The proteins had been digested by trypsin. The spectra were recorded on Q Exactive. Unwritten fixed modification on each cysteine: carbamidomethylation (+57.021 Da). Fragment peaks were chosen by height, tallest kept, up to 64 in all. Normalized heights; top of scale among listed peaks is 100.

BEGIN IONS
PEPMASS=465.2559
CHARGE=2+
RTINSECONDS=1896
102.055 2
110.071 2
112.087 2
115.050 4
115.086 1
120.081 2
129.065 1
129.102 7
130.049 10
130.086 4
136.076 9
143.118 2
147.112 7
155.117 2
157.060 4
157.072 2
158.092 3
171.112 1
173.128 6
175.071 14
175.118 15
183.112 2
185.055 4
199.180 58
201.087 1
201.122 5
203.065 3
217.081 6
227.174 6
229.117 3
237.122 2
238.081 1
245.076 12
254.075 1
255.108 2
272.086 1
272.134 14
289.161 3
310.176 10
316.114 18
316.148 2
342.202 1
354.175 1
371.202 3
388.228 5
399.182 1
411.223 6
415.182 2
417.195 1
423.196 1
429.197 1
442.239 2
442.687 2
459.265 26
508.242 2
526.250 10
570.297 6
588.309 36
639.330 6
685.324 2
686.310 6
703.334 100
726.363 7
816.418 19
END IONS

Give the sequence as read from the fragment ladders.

The precursor at m/z 465.2559 with charge 2+ has a neutral mass of 928.497 Da.

y ladder, starting at 19.018 for water plus a proton, read from the C-terminus:
y1 175.118: +156.100 = R
y2 289.161: +114.043 = N
y3 388.228: +99.067 = V
y4 459.265: +71.037 = A
y5 588.309: +129.044 = E
y6 703.334: +115.025 = D
y7 816.418: +113.084 = L/I
Interval from the last y ion to the full peptide (MH+): 113.09 = L/I

b series, N-terminal residue first, counted from a proton (1.007):
b2 227.174: +226.167 = perhaps L/I + L/I
b3 342.202: +115.028 = D

Assigned peptide LIDEAVNR, theoretical mass 928.498 Da. Caveat: nothing in these steps tells L from I.

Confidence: confident, 99%
Matched peaks:
703.334,y6
199.180,a2
588.309,y5
459.265,y4
816.418,y7
316.114,internal DEA
175.118,y1
272.134,y2-NH3
245.076,internal DE
686.310,y6-NH3
227.174,b2
217.081,internal DE-CO
570.297,y5-H2O
201.122,internal ID-CO
388.228,y3
289.161,y2
229.117,internal ID
158.092,y1-NH3
371.202,y3-NH3
143.118,internal AV-CO
415.182,internal DEAV
102.055,imm E
112.087,imm R-NH3
442.239,y4-NH3
685.324,y6-H2O
342.202,b3
201.087,internal EA
171.112,internal AV
429.197,internal IDEA
Another precursor seems to contribute: DSSLDTYK [z=2] - y1 147.112, b2 203.065, y2 310.176, y3 411.223, y4 526.250, y5 639.330, y6 726.363